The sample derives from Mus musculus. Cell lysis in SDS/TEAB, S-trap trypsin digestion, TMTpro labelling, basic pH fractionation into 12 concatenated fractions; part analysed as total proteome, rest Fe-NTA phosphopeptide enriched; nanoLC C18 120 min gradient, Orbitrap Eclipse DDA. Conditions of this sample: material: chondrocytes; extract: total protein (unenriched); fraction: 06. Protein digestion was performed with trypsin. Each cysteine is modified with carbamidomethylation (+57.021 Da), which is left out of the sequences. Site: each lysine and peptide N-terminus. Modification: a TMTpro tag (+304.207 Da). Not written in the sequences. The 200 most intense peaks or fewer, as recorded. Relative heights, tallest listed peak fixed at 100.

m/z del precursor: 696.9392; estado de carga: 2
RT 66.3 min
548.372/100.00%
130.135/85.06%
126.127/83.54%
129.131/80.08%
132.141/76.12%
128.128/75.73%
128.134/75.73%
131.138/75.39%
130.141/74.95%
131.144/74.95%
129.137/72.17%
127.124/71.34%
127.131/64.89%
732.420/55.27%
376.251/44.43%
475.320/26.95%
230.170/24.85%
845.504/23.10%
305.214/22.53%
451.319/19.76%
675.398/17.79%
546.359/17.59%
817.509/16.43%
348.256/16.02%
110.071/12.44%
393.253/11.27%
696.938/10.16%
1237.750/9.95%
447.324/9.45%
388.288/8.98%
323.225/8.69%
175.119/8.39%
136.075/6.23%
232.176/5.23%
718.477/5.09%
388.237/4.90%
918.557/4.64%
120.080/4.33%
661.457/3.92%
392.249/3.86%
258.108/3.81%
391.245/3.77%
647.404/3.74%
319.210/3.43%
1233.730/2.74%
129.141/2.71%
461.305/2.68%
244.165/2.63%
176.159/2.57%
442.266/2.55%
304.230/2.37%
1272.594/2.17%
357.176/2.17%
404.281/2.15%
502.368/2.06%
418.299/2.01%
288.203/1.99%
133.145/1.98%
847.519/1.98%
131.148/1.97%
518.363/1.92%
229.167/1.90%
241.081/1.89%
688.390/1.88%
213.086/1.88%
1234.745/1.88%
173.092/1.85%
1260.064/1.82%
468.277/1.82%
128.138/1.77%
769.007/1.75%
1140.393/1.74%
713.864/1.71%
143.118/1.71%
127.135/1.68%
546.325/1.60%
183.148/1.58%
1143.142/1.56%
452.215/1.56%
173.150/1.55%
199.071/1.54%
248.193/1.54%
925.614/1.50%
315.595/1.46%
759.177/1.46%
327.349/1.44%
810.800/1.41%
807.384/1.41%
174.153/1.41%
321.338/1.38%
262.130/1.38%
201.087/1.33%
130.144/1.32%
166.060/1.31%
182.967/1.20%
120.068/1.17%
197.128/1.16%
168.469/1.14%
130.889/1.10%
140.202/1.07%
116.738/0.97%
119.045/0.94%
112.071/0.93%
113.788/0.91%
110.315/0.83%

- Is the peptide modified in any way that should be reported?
  No.

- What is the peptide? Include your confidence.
  AVAEGIPK 99%

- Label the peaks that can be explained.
  y2+ = 548.372, tag reporter = 130.135, tag reporter = 126.127, tag reporter = 129.131, tag reporter = 132.141, tag reporter = 128.128, tag reporter = 128.134, tag reporter = 131.138, tag reporter = 130.141, tag reporter = 131.144, tag reporter = 129.137, tag reporter = 127.124, tag reporter = 127.131, b5+ = 732.420, b1+ = 376.251, b2+ = 475.320, b6+ = 845.504, intact tag = 305.214, y1+ = 451.319, b4+ = 675.398, b3+ = 546.359, a6+ = 817.509, a1+ = 348.256, prec++ = 696.938, a2+ = 447.324, y4+ = 718.477, y6+ = 918.557, y3+ = 661.457, int AEG = 258.108, a4+ = 647.404, tag reporter = 129.141, int VAEG = 357.176, tag reporter = 133.145, y5+ = 847.519, tag reporter = 131.148, a3+ = 518.363, int AE-CO = 173.092, tag reporter = 128.138, tag reporter = 127.135, int AE = 201.087, tag reporter = 130.144

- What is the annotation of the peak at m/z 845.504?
  m/z 845.504 corresponds to b6+, i.e. the first 6 residues (AVAEGI), charge 1+.